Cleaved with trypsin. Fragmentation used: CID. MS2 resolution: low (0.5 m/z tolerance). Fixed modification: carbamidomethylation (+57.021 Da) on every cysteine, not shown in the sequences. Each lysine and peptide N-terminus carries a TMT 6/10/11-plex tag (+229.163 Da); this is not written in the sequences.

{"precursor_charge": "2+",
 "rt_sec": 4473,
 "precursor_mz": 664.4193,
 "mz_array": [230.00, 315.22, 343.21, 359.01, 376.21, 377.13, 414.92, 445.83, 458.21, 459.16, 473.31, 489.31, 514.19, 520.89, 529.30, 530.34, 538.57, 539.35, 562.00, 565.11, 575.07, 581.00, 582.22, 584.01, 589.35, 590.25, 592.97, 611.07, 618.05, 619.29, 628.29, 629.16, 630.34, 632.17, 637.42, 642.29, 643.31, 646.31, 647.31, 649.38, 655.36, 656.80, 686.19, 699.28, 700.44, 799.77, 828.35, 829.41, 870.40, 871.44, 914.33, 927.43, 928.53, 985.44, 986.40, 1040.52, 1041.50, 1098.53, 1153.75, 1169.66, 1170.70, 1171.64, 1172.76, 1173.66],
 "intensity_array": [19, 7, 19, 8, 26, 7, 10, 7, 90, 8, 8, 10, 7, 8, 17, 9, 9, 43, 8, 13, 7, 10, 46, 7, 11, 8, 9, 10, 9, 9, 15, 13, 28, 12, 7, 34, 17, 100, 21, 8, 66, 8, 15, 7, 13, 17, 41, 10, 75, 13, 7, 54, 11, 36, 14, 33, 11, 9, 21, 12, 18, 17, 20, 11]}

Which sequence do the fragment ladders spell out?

The uncharged mass of the precursor at m/z 664.4193 (2+) is 1326.824 Da.

y-ion series, C-terminus onward, starting at 19.018 (water plus a proton):
y 686.19: +667.17 = unidentified residues
y 870.40: +184.21 = maybe A + L/I, or P + S; order not shown
y 985.44: +115.04 = D
Remainder from the last y ion to MH+: 342.39 = L/I with the terminal +229.16

b ions, from the N-terminus, starting at a proton (1.007):
b1 343.21: +342.20 = L/I with the terminal +229.16
b2 458.21: +115.00 = D
b3 529.30: +71.09 = A
b4 642.29: +112.99 = L/I
b5 828.35: +186.06 = W
b6 927.43: +99.08 = V
b7 1040.52: +113.09 = L/I
b8 1153.75: +113.23 = L/I
End of the b ladder to MH+ - H2O: 156.07 = R

LDALWVLLR is the matched peptide, and its calculated mass is 1326.823 Da. The masses do not tell L from I, so that choice is not read from the ladders.

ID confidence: 0.99
Peak annotations: a1 (315.22), b1 (343.21), b2 (458.21), b2 iso1 (459.16), b3 (529.30), b4 (642.29), b4 iso1 (643.31), parent-18^2 (655.36), y5 (686.19), b5 (828.35), b5 iso1 (829.41), y7 (870.40), y7 iso1 (871.44), b6 (927.43), b6 iso1 (928.53), y8 (985.44), y8 iso1 (986.40), b7 (1040.52), b7 iso1 (1041.50), b8 (1153.75)